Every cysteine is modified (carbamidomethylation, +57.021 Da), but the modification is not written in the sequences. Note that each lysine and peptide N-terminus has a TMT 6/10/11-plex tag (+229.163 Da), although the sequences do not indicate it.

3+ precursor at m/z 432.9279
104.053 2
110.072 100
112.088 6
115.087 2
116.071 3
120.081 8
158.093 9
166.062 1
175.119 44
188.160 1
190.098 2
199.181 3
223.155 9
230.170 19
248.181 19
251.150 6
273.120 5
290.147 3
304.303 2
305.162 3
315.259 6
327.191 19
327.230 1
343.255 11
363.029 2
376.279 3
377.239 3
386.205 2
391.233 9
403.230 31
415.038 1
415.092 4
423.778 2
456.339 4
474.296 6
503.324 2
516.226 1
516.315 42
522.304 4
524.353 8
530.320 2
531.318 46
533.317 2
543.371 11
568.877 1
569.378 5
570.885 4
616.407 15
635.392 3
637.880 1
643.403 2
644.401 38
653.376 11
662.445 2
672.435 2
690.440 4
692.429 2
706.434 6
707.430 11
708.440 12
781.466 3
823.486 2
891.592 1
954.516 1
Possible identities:
1. IMGIHIIDR: 99%
PTMs: only the fixed ones
Precursor error: +2.5 ppm
Intensity explained: 75%
Bonds covered: 8 of 8
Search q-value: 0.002
Neutral mass: 1295.762 Da
Marked peaks:
ion	m/z
imm. H	110.072
b3	531.318
y1	175.119
y4	516.315
b4	644.401
y3	403.230
y5²⁺	327.191
tag ion	230.170
a4	616.407
b1	343.255
y5	653.376
y1-NH3	158.093
b5²⁺	391.233
internal-IH-CO	223.155
b2	474.296
imm. R-NH3	112.088
internal-IH	251.150
a1	315.259
y2-NH3	273.120
y2	290.147
b5	781.466
y3-NH3	386.205
y7	823.486
imm. M	104.053
a3	503.324
y8	954.516

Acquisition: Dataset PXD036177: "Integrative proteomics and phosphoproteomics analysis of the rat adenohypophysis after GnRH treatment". Sampled organism(s): Rattus norvegicus. The sample: material: adenohypophysis; multiplexed conditions: negative control and GnRH (gonadorelin) treated. The digestion used trypsin. Note that the data were acquired on Q Exactive HF with HCD fragmentation.